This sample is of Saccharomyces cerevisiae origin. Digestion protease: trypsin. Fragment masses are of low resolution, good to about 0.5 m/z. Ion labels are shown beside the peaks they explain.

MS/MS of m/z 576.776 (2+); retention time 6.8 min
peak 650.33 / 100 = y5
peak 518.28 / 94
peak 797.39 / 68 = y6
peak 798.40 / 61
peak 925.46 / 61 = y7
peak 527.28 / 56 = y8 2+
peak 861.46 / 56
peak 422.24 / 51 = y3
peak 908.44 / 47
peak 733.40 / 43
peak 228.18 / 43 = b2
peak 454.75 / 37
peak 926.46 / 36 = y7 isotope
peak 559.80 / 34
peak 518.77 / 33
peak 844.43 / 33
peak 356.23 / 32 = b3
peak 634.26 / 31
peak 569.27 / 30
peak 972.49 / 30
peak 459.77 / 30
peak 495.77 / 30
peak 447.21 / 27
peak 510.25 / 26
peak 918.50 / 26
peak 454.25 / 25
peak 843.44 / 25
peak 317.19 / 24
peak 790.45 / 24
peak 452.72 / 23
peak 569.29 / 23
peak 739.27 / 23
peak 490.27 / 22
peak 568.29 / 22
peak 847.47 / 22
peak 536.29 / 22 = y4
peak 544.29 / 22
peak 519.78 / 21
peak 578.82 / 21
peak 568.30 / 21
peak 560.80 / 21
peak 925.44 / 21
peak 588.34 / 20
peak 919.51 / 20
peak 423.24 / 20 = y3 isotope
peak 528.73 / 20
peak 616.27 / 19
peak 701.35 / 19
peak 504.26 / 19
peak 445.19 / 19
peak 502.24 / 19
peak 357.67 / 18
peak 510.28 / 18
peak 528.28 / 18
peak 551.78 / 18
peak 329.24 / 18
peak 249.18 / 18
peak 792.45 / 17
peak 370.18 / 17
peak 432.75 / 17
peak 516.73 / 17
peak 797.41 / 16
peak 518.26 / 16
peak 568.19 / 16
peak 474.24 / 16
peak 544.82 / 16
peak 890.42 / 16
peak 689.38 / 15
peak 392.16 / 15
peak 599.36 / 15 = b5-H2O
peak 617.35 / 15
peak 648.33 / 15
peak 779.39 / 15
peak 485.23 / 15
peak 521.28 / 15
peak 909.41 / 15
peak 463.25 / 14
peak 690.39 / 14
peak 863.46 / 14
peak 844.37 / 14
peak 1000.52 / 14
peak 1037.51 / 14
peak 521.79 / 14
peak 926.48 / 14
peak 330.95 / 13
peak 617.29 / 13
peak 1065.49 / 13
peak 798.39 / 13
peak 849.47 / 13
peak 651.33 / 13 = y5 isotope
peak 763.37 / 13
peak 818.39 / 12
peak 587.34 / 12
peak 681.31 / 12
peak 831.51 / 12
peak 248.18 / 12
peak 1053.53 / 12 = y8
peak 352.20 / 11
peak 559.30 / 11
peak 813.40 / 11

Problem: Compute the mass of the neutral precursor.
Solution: The value is 1151.537 Da, the product of (m/z − 1.00728) and 2.

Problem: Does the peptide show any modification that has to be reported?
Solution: Yes, as follows: oxidation on M7.

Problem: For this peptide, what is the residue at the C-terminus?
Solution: Lysine, written K.

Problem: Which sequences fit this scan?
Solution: VQQFNNM(+15.99)QK 99%